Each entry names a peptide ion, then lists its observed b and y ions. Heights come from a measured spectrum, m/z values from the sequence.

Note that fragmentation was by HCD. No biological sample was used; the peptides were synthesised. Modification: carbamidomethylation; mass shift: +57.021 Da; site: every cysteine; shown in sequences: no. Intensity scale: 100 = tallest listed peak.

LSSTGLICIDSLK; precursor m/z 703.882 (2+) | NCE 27
147.113 Th, 7 y1
201.123 Th, 38 b2
260.197 Th, 4 y2
288.155 Th, 2 b3
347.229 Th, 16 y3
389.203 Th, 3 b4
424.731 Th, 3 y7++
446.225 Th, 12 b5
462.256 Th, 20 y4
481.273 Th, 2 y8++
509.784 Th, 3 y9++
559.309 Th, 15 b6
560.308 Th, 12 y10++
575.340 Th, 14 y5
603.824 Th, 10 y11++
647.340 Th, 4 y12++
672.393 Th, 6 b7
735.371 Th, 94 y6
832.423 Th, 2 b8
848.455 Th, 100 y7
961.539 Th, 32 y8
1018.560 Th, 77 y9
1060.534 Th, 2 b10
1119.608 Th, 30 y10
1206.640 Th, 42 y11
1293.672 Th, 22 y12

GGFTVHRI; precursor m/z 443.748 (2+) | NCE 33
132.102 Th, 87 y1
262.119 Th, 20 b3
262.669 Th, 9 y4++
288.203 Th, 19 y2
313.193 Th, 44 y5++
363.166 Th, 17 b4
378.201 Th, 18 b7++
386.727 Th, 30 y6++
415.238 Th, 21 y7++
425.262 Th, 91 y3
524.330 Th, 74 y4
625.378 Th, 100 y5
772.446 Th, 14 y6

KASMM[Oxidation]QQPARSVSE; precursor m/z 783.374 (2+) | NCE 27
666.332 Th, 100 b12++
709.848 Th, 50 b13++
745.384 Th, 100 y7
821.364 Th, 25 b7
1001.501 Th, 25 y9

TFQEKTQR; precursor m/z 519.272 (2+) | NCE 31
175.119 Th, 36 y1
249.123 Th, 36 b2
377.182 Th, 8 b3
395.214 Th, 34 y6++
404.225 Th, 21 y3
468.749 Th, 57 y7++
532.320 Th, 39 y4
661.363 Th, 45 y5
789.421 Th, 100 y6

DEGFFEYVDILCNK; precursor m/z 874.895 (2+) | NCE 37
147.113 Th, 5 y1
245.077 Th, 88 b2
261.156 Th, 28 y2
302.098 Th, 100 b3
421.186 Th, 75 y3
449.167 Th, 10 b4
534.270 Th, 44 y4
596.235 Th, 2 b5
647.354 Th, 19 y5
725.278 Th, 1 b6
762.381 Th, 24 y6
861.450 Th, 12 y7
1024.513 Th, 13 y8
1153.556 Th, 7 y9
1300.624 Th, 6 y10

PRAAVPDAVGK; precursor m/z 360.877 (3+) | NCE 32
147.113 Th, 12 y1
163.103 Th, 3 b3++
198.621 Th, 9 b4++
204.134 Th, 41 y2
254.161 Th, 17 b2
293.663 Th, 20 y6++
303.203 Th, 17 y3
325.198 Th, 17 b3
374.240 Th, 20 y4
396.235 Th, 100 b4
489.267 Th, 30 y5
495.304 Th, 38 b5
586.320 Th, 22 y6
707.383 Th, 4 b7

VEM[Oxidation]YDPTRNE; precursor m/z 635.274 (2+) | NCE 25
148.060 Th, 2 y1
229.118 Th, 28 b2
262.103 Th, 11 y2
376.154 Th, 38 b3
418.204 Th, 4 y3
447.701 Th, 2 y7++
504.726 Th, 3 b8++
519.252 Th, 2 y4
521.219 Th, 41 y8++
539.217 Th, 6 b4
561.748 Th, 6 b9++
585.740 Th, 15 y9++
616.305 Th, 100 y5
654.244 Th, 26 b5
731.332 Th, 45 y6
852.344 Th, 2 b7
894.395 Th, 61 y7
1008.445 Th, 13 b8
1041.431 Th, 44 y8
1122.488 Th, 2 b9
1170.473 Th, 7 y9

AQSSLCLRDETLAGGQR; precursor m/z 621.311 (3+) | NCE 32
175.119 Th, 2 y1
200.103 Th, 18 b2
287.135 Th, 2 b3
417.220 Th, 7 y4
488.258 Th, 9 y5
551.784 Th, 3 y10++
601.342 Th, 4 y6
608.326 Th, 4 y11++
688.341 Th, 11 y12++
702.389 Th, 3 y7
744.883 Th, 8 y13++
788.399 Th, 20 y14++
831.432 Th, 2 y8
831.915 Th, 100 y15++
946.459 Th, 2 y9

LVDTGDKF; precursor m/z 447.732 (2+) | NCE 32
166.086 Th, 33 y1
213.160 Th, 33 b2
294.181 Th, 54 y2
328.187 Th, 6 b3
409.208 Th, 11 y3
466.230 Th, 21 y4
567.277 Th, 52 y5
682.304 Th, 100 y6
781.373 Th, 29 y7

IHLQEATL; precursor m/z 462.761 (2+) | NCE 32
132.102 Th, 82 y1
233.150 Th, 62 y2
246.650 Th, 2 b4++
251.150 Th, 100 b2
311.171 Th, 9 b5++
346.690 Th, 1 b6++
364.234 Th, 62 b3
397.214 Th, 40 b7++
492.293 Th, 38 b4
561.288 Th, 2 y5
621.336 Th, 71 b5
674.372 Th, 4 y6
692.373 Th, 44 b6
793.420 Th, 11 b7